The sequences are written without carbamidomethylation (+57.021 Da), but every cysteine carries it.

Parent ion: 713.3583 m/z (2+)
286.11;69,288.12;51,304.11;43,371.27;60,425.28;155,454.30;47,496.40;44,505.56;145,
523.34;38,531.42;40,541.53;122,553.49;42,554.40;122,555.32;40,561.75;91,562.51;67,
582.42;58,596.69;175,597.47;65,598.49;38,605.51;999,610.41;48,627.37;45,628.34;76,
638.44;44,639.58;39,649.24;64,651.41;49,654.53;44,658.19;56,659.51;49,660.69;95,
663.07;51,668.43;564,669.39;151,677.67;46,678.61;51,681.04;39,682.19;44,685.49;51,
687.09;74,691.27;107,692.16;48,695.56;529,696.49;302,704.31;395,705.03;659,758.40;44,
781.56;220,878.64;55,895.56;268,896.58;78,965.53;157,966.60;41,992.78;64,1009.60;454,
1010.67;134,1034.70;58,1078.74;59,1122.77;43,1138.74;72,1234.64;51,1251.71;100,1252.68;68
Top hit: TDSINNLNEHLR
Confidence: 99%
Mods: none | Theoretical neutral mass: 1424.7008 Da | Precursor error: +0.9 ppm | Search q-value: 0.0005 | Source protein: Small ribosomal subunit protein uS15 (rpsO, P21473) | Location: 33-44 | Observed mass: 1424.702 Da | Residues whose order the peaks leave open: H10-L11
Fragment matches: 425.28 y3, 554.40 y4, 668.43 y5, 781.56 y6, 895.56 y7, 1009.60 y8, 505.56 y8^2+, 1122.77 y9, 561.75 y9^2+, 605.51 y10^2+, 663.07 y11^2+, 304.11 b3, 531.42 b5, 758.40 b7, 1251.71 b11, 651.41 y5-NH3, 596.69 y10-H2O^2+, 286.11 b3-H2O, 627.37 b6-H2O, 628.34 b6-NH3, 1234.64 b11-NH3, 704.31 precursor-H2O^2+, 555.32 y4 iso1, 669.39 y5 iso1, 896.58 y7 iso1, 1010.67 y8 iso1, 1252.68 b11 iso1

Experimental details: Sample origin: Bacillus subtilis subsp. subtilis str. 168. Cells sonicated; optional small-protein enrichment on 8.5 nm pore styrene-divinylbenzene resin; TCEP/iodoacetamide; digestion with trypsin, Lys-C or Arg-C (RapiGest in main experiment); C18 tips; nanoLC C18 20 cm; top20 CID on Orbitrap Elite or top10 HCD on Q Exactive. Sample conditions: strain: 168 trp+; material: cells; extract: trypsin digest; method: LTQ Orbitrap Elite, CID. Proteins were digested with trypsin. Frag. method: CID. Fragment m/z values are accurate only to about 0.5.